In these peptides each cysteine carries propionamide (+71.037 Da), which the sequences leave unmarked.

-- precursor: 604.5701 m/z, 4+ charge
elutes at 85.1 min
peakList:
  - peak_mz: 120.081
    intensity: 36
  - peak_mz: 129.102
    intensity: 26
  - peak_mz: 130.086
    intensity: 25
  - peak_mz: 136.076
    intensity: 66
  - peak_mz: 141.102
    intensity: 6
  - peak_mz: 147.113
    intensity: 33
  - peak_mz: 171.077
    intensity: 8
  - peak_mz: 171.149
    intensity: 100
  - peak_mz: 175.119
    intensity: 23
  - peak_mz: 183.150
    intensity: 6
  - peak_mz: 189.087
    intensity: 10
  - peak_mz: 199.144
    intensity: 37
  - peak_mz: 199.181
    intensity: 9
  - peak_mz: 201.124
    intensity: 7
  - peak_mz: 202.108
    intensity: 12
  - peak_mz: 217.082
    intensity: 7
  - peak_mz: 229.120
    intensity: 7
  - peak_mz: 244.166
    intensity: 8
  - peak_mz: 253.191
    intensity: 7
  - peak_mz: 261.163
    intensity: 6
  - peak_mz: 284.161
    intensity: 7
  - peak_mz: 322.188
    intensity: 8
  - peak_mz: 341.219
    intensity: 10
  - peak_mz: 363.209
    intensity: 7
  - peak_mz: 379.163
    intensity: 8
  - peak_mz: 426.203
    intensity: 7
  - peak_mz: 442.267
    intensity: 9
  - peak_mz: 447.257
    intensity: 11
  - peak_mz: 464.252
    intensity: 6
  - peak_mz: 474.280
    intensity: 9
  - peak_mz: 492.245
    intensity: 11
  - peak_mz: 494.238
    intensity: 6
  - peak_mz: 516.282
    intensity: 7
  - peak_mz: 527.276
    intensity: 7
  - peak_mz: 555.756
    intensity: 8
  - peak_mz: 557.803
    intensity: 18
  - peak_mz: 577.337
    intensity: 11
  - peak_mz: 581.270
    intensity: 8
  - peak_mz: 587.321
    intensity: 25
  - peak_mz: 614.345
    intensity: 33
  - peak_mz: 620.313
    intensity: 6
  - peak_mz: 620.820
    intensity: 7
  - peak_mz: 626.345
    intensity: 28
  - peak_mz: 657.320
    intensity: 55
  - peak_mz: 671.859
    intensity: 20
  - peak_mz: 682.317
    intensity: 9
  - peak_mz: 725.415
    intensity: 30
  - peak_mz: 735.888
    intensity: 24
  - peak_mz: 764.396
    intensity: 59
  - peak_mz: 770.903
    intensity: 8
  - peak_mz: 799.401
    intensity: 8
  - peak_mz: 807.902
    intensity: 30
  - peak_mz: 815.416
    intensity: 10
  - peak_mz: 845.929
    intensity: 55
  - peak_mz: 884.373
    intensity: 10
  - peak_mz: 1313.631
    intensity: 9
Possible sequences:
1. VRPCVVYGGADIGQQIRDLER - firm
Mods: only the fixed ones
Share of listed intensity explained: 59%
Measured neutral mass: 2414.251 Da
Peak assignments: internal-VV-CO 171.15, immonium Y 136.08, y14++ 764.40, y15++ 845.93, internal-VV 199.14, b2-NH3++ 120.08, y10++ 614.35, b6 725.42, b15++ 807.90, b5 626.35, y13++ 735.89, y1 175.12, y11++ 671.86, y9++ 557.80, b15-NH3++ 799.40, b4 527.28, b6++ 363.21, internal-DI 229.12, internal-DI-CO 201.12, b8-H2O++ 464.25

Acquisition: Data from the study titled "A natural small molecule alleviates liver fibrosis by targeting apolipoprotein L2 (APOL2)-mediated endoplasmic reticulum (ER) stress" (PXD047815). The biological material was derived from Homo sapiens. Experimental condition: strain: LX-2; material: cell lysate; treatment: TGF-β1. Cleaved with trypsin. Instrument: Q Exactive, HCD.